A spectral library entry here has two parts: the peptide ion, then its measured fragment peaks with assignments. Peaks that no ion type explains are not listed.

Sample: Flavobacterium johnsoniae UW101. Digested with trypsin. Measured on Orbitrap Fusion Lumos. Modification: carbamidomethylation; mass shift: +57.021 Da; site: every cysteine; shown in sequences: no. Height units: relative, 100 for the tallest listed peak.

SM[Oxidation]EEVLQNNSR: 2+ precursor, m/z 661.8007
	171.075 | 15 "b2-CH4SO"
	235.074 | 57 "b2"
	376.192 | 24 "y3"
	490.233 | 43 "y4"
	493.158 | 27 "b4"
	618.291 | 54 "y5"
	731.378 | 80 "y6"
	830.448 | 46 "y7"
	959.484 | 63 "y8"
	1071.501 | 23 "y9-NH3"
	1088.529 | 100 "y9"
Match probability: 0.99

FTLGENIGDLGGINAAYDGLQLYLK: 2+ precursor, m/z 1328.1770
	228.133 | 29 "internal LGG"
	231.111 | 25 "b2-H2O"
	260.195 | 23 "y2"
	299.171 | 25 "internal INA"
	301.113 | 37 "internal GEN"
	341.216 | 18 "internal LGGI"
	343.159 | 24 "internal GDLG"
	344.194 | 28 "b3-H2O"
	412.254 | 21 "internal GLQL"
	414.196 | 55 "internal LGEN"
	423.258 | 42 "y3"
	536.342 | 39 "y4"
	645.285 | 23 "b6-NH3"
	662.310 | 22 "b6"
	664.399 | 37 "y5"
	732.388 | 31 "y13-H2O++"
	834.503 | 100 "y7"
	949.528 | 42 "y8"
	1112.591 | 47 "y9"
	1183.627 | 37 "y10"
	1254.664 | 27 "y11"
	1368.705 | 42 "y12"
	1538.809 | 17 "y14"
	1595.830 | 48 "y15"
	1880.956 | 28 "y18"
Match probability: 0.99